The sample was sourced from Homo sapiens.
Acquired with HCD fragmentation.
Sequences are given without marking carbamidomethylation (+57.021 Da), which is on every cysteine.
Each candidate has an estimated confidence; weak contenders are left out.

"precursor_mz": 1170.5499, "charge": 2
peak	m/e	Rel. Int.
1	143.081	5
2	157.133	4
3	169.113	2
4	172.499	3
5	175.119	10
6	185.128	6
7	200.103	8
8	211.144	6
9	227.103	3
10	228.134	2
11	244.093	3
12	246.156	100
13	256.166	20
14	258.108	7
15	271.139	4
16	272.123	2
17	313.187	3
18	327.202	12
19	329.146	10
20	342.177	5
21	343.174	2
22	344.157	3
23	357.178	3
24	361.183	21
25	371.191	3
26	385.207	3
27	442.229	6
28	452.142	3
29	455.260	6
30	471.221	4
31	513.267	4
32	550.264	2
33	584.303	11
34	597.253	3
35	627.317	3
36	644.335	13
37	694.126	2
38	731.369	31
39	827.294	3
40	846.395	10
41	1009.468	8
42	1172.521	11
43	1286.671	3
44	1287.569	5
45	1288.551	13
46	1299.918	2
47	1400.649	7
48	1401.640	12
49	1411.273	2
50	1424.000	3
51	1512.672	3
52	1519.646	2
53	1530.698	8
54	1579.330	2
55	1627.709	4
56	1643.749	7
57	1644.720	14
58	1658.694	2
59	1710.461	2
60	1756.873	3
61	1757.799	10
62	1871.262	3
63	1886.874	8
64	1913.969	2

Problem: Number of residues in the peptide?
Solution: 21 amino acid residues.

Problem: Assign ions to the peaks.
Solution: 175.119 y1 +R | 246.156 y2 +A | 361.183 y3 +N(deam) | 644.335 y6 +PSV | 731.369 y7 +S | 846.395 y8 +D | 1172.521 y10 +YY | 143.081 b2 +AA | 256.166 b3 +I | 327.202 b4 +A | 455.260 b5 +Q | 584.303 b6 +E | 343.174 y3-H2O | 344.157 y3-NH3 | 157.133 internal AI-CO | 185.128 internal AI | 200.103 internal AQ | 228.134 internal LN | 244.093 internal NE | 258.108 internal QE | 272.123 internal SPS | 313.187 internal IAQ | 329.146 internal AQE | 357.178 internal ELN | 371.191 internal QEL | 442.229 internal IAQE

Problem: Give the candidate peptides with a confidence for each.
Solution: AAIAQELNELDYYDSPSVN(deam)AR, 99%

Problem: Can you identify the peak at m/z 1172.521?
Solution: m/z 1172.521: y10, the last 10 residues (YYDSPSVNAR), charge 1+.

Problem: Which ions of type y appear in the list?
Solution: y1, y2, y3, y6, y7, y8 and y10.

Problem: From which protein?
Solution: Alpha-actinin-1 (ACTN1, P12814), residues 455 to 475.